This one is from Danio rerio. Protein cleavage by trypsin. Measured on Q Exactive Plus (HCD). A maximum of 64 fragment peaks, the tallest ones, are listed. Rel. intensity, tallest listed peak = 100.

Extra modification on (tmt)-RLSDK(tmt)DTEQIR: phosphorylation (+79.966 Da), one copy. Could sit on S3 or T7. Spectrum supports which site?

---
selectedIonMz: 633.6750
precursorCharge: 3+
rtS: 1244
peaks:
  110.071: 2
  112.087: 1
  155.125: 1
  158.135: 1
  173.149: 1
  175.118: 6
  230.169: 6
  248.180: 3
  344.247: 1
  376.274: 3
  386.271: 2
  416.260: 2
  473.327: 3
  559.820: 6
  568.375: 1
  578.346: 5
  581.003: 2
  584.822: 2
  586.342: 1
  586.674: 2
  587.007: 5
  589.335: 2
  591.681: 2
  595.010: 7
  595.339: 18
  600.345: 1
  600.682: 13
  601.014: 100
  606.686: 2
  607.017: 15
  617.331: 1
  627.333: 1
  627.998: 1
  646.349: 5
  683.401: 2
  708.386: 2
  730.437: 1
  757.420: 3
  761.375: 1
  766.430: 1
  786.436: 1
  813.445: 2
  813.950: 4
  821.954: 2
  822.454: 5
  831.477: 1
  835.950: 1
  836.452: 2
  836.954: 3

The modification is on S3: (tmt)-RLS(ph)DK(tmt)DTEQIR. Take y7^2 at 559.820, y8^2 at 617.331 and y5 at 646.349: this evidence fits S3 and not T7.

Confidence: almost certain, 99%
Fragment matches: 601.014: precursor-H3PO4^3, 175.118: y1, 230.169: whole tag, 559.820: y7^2, 646.349: y5, 578.346: b6-H3PO4^2, 757.420: b9-H3PO4^2, 708.386: y10-H3PO4^2, 416.260: y3, 683.401: b4-H3PO4, 386.271: b1, 627.998: precursor-NH3^3, 617.331: y8^2, 627.333: b6^2, 112.087: imm(R-NH3), 568.375: b3-H3PO4, 761.375: y6